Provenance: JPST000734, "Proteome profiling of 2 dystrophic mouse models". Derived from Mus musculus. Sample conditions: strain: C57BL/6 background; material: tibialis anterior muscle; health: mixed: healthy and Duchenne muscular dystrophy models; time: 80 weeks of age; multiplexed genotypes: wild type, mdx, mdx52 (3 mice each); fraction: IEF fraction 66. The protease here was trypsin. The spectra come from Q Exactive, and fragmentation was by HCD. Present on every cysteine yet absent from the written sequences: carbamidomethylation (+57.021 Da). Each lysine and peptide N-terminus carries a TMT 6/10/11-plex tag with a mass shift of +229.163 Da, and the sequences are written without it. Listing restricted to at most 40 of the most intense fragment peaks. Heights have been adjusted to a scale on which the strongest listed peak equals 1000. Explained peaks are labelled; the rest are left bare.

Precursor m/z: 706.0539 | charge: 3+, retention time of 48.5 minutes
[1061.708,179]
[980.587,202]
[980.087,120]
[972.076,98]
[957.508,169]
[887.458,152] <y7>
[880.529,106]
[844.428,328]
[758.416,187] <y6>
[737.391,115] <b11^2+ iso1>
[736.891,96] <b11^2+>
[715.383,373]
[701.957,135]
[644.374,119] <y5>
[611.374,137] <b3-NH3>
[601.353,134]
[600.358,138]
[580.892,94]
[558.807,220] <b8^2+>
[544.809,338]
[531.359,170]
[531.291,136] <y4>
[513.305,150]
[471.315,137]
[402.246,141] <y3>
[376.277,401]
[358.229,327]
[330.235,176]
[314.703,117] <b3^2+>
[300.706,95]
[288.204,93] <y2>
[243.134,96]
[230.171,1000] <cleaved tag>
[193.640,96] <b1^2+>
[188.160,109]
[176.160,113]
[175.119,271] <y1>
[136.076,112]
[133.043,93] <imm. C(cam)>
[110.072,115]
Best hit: RLELGTGCLENLENLR
Estimated probability: 0.99
Modified residues: only the fixed ones
Formula: C86[13C]4H155N26[15N]O29S
Calculated monoisotopic mass: 2115.1309 Da
Mass error: +4.2 ppm
Bonds covered: 10 of 15
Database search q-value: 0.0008
Order taken from the database: L2-E3, L4-C8